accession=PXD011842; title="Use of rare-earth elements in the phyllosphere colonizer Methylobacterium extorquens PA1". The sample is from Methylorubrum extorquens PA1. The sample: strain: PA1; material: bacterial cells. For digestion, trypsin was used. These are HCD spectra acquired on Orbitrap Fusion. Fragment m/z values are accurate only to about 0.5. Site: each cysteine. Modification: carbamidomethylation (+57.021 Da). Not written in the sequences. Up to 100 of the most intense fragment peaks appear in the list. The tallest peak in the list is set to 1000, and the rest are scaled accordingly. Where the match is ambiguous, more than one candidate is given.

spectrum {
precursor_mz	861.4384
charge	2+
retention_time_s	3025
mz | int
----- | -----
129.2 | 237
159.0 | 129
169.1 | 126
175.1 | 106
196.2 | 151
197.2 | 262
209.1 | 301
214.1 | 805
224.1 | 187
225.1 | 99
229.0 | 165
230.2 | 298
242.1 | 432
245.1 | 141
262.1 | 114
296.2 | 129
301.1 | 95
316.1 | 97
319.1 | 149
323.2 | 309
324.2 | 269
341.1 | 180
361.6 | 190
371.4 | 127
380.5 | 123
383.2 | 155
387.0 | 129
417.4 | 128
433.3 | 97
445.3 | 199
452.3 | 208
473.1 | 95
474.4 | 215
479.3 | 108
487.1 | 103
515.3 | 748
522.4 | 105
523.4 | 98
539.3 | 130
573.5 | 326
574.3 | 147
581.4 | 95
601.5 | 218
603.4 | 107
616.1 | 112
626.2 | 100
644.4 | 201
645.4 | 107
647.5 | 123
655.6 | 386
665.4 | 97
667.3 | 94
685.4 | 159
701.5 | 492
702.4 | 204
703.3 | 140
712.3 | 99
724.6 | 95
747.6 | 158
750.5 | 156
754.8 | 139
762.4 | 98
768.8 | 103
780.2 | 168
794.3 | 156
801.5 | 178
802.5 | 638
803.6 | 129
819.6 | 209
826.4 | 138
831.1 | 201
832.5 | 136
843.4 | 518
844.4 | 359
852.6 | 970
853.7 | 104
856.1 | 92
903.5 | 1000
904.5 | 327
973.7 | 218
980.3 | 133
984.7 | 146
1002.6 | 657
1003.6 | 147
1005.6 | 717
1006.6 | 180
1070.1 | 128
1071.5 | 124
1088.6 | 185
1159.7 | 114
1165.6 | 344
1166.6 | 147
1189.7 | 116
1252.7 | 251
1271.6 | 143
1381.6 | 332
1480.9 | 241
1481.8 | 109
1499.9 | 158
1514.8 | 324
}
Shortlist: {"QIVESYVTTGEPVGSR": 0.99}
Chemical formula: C74H120N20O27
Theoretical neutral mass: 1720.8632 Da
Precursor mass error: -0.5 ppm
Share of listed intensity explained: 45%
Backbone bonds with an ion: 13 of 15
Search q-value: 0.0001
Organism: Methylorubrum extorquens
Precursor neutral mass: 1720.862 Da
Residues whose order the peaks leave open: Q1-I2, P12-V13
Peak annotations:
y1	175.1
a2	214.1
b2-18	224.1
b2	242.1
y2	262.1
y3	319.1
b3-18	323.2
b3	341.1
b4-18	452.3
y5	515.3
b5-18	539.3
y6	644.4
y6 iso1	645.4
y7	701.5
b7-18	801.5
y8	802.5
y8 iso1	803.6
b7	819.6
parent-18^2+	852.6
y9	903.5
y9 iso1	904.5
y10	1002.6
y10 iso1	1003.6
y11	1165.6
y11 iso1	1166.6
b11-18	1189.7
y12	1252.7
y13	1381.6
y14	1480.9
y14 iso1	1481.8